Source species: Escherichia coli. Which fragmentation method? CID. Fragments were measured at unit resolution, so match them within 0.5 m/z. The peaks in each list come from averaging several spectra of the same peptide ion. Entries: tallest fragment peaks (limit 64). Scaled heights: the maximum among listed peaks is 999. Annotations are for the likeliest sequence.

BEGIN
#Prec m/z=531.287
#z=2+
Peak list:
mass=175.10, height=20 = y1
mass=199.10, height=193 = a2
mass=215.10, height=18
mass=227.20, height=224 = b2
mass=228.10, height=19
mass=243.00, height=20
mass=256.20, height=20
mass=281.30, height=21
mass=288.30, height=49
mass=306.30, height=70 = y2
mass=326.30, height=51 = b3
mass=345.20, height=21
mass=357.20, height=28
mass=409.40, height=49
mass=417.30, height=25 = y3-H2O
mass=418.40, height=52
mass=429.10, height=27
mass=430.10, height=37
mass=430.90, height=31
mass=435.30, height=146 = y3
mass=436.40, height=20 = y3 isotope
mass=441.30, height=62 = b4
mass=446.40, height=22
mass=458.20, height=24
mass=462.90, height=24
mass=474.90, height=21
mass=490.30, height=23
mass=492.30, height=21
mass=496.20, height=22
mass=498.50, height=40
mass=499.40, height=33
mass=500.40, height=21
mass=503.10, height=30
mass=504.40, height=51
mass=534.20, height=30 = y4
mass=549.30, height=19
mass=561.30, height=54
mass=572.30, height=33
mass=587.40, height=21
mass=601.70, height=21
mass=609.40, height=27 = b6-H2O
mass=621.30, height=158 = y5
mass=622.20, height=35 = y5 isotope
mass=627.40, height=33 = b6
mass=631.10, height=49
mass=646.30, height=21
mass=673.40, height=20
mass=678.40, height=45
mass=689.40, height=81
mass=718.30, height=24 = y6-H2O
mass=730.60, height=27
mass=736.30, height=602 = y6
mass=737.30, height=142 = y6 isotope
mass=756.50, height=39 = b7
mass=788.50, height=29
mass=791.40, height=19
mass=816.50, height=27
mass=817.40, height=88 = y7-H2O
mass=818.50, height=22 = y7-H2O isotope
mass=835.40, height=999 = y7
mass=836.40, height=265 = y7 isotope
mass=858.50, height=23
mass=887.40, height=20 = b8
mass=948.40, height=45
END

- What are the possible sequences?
  LLVDSVEMR
Certainty: secure, 99%
Alternative assignments: nothing close

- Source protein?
  Glutathione transport system permease protein GsiC (gsiC, P75798), residues 261 to 269.

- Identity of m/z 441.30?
  The signal at m/z 441.30 corresponds to b4, namely the first 4 residues (LLVD), charge 1+.

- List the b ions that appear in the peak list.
  b2, b3, b4, b6, b7 and b8.

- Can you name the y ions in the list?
  y1, y2, y3, y4, y5, y6 and y7.